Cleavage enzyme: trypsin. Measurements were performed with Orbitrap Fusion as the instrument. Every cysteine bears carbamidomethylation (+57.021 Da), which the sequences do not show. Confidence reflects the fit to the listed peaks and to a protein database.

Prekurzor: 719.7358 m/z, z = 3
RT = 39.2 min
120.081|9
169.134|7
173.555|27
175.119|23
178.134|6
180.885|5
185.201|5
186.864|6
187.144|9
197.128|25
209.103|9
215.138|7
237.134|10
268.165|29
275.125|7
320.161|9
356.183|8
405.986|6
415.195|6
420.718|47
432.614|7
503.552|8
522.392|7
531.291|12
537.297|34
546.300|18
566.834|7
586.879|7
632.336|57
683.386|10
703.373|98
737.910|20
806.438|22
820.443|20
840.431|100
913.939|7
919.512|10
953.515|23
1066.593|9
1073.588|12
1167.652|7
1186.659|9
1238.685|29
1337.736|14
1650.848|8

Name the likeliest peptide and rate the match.
LTAFLHHVATLIHATVQER (0.99)

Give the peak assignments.
y1 at 175.119 | y4 at 531.291 | y5 at 632.336 | y6 at 703.373 | y7 at 840.431 | y7++ at 420.718 | y8 at 953.515 | y9 at 1066.593 | y10 at 1167.652 | y11 at 1238.685 | y12 at 1337.736 | y13++ at 737.910 | y14++ at 806.438 | b2 at 215.138 | b6 at 683.386 | b7 at 820.443 | b8 at 919.512 | b10++ at 546.300 | y3-NH3 at 415.195 | b2-H2O at 197.128 | b3-H2O at 268.165 | b10-H2O at 1073.588 | b10-H2O++ at 537.297 | b11-H2O at 1186.659 | a2 at 187.144 | int. HA at 209.103 | int. HV at 237.134 | int. HH at 275.125 | int. TAF at 320.161 | imm. F at 120.081

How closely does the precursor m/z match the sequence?
Referenced to the computed m/z of 719.7358, the error is +0.1 ppm.